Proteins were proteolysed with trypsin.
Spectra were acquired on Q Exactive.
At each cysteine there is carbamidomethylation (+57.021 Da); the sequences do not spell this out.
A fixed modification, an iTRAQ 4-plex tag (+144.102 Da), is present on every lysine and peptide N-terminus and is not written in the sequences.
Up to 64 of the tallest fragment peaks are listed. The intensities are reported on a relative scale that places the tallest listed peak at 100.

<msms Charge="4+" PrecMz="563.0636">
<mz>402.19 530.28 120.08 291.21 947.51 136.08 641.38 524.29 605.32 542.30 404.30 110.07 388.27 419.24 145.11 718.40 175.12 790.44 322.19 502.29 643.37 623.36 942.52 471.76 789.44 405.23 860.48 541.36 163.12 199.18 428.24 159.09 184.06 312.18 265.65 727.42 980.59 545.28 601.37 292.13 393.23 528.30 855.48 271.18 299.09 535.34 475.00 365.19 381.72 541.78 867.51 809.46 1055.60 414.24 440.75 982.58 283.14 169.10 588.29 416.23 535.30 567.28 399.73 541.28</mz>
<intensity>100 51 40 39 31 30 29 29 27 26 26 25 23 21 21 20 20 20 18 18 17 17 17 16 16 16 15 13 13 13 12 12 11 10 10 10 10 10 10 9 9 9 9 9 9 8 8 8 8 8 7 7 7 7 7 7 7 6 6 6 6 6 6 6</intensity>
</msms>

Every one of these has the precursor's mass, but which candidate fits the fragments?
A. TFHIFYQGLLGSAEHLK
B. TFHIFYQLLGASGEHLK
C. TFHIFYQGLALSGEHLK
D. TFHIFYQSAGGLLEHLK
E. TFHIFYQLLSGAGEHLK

Answer: E
Count of matched b and y ions: 12 for A, 18 for B, 14 for C, 12 for D and 20 for E.

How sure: 0.99
Peak labels: 530.28 [b3], 120.08 [imm(F)], 291.21 [y1], 136.08 [imm(Y)], 404.30 [y2], 110.07 [imm(H)], 419.24 [y7-H2O^2], 145.11 [whole tag], 790.44 [b5], 322.19 [b4^2], 502.29 [a3], 643.37 [b4], 942.52 [y8], 471.76 [y8^2], 860.48 [y14^2], 541.36 [y3], 428.24 [y7^2], 265.65 [b3^2], 727.42 [y5], 292.13 [internal YQ], 393.23 [b2], 528.30 [y9^2], 855.48 [y7], 271.18 [y3^2], 541.78 [b7^2 isotope], 1055.60 [y9], 399.73 [y6^2], 541.28 [b7^2]